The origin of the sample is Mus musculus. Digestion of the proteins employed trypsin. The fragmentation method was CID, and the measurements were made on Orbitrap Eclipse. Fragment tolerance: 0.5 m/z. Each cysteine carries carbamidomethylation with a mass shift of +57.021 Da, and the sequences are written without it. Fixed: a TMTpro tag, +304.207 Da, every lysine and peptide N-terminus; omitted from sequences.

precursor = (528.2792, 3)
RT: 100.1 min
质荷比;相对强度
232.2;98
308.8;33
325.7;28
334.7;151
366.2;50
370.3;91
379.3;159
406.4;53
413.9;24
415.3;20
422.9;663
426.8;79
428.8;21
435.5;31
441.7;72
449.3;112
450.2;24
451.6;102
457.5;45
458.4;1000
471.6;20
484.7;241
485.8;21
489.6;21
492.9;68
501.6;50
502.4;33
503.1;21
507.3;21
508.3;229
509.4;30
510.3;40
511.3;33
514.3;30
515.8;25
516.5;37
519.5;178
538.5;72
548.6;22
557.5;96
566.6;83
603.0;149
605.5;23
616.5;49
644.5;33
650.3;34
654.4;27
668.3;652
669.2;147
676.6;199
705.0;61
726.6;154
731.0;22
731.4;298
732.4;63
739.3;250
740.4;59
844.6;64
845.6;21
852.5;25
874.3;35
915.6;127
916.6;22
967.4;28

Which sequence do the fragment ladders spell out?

In neutral form, the 3+ precursor at m/z 528.2792 has a mass of 1581.816 Da.

Starting from water plus a proton (19.018), the y series reads from the C-terminus:
y2 232.2: +213.2 = a gap consistent with G + R, or N + V
y3 379.3: +147.1 = F
y4 508.3: +129.0 = E
y5 668.3: +160.0 = C(+57.02)
y6 739.3: +71.0 = A
y7 852.5: +113.2 = L/I
y8 967.4: +114.9 = D
Step from the final y ion to the whole peptide (MH+): 615.4 = a stretch that the mass alone does not identify

b ladder (N-terminus first), start = proton (1.007):
b1 406.4: +405.4 = T with the terminal +304.21
b3 616.5: +210.1 = a gap consistent with L/I + P
b4 731.4: +114.9 = D
b5 844.6: +113.2 = L/I
b6 915.6: +71.0 = A

Result: T[210.1 Da]DLACEF[213.2 Da], incomplete where a mass is shown. Leu and Ile weigh the same, so both are written L.

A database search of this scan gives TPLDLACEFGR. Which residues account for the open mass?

210.1: PL, 210.137 by calculation
213.2: GR, 213.123 by calculation
Total: 1581.815 Da calculated, 1581.816 Da from the precursor.

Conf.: 99%
Ion assignments: {"y2": 232.2, "y3": 379.3, "y4": 508.3, "y5": 668.3, "y5^2+": 334.7, "y6": 739.3, "y6^2+": 370.3, "y7": 852.5, "y7^2+": 426.8, "y8": 967.4, "y8^2+": 484.7, "b1": 406.4, "b3": 616.5, "b4": 731.4, "b5": 844.6, "b5^2+": 422.9, "b6": 915.6, "b6^2+": 458.4, "b8^2+": 603.0, "b9^2+": 676.6, "b6-H2O^2+": 449.3, "y4 isotope": 509.4, "y5 isotope": 669.2, "b4 isotope": 732.4, "y6 isotope": 740.4, "b5 isotope": 845.6, "b6 isotope": 916.6}